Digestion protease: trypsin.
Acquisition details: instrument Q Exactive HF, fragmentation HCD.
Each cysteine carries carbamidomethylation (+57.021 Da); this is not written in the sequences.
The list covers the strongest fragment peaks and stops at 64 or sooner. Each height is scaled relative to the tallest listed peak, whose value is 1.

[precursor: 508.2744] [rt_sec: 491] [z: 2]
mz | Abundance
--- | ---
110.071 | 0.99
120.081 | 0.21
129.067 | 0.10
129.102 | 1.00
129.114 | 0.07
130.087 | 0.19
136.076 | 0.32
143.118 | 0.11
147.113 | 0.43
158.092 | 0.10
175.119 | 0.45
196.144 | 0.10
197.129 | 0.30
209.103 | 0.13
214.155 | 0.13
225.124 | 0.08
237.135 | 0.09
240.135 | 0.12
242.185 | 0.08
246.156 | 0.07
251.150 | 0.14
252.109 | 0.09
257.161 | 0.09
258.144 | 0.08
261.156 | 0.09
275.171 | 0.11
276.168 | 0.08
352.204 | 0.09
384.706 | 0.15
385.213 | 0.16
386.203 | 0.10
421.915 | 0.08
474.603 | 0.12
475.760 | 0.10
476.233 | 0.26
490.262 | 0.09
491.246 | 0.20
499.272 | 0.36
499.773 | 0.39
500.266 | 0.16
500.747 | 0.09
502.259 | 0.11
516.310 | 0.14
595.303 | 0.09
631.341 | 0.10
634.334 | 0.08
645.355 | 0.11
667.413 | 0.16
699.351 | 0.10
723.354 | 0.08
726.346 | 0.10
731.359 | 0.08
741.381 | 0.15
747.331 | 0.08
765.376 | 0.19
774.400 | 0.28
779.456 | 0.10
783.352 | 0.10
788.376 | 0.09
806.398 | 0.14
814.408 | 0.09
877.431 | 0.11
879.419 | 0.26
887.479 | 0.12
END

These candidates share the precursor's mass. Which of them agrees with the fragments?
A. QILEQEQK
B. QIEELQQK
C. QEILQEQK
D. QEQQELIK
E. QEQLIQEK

QIEELQQK, listed as B.

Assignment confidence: 0.99
Assigned peaks: 147.113 (y1); 275.171 (y2); 516.310 (y4); 645.355 (y5); 774.400 (y6); 887.479 (y7); 741.381 (b6); 129.102 (y1-18); 130.087 (y1-17); 257.161 (y2-18); 258.144 (y2-17); 386.203 (y3-17); 225.124 (b2-17); 595.303 (b5-18); 723.354 (b6-18); 214.155 (a2); 499.272 (precursor-18^2); 499.773 (precursor-18^2 13C)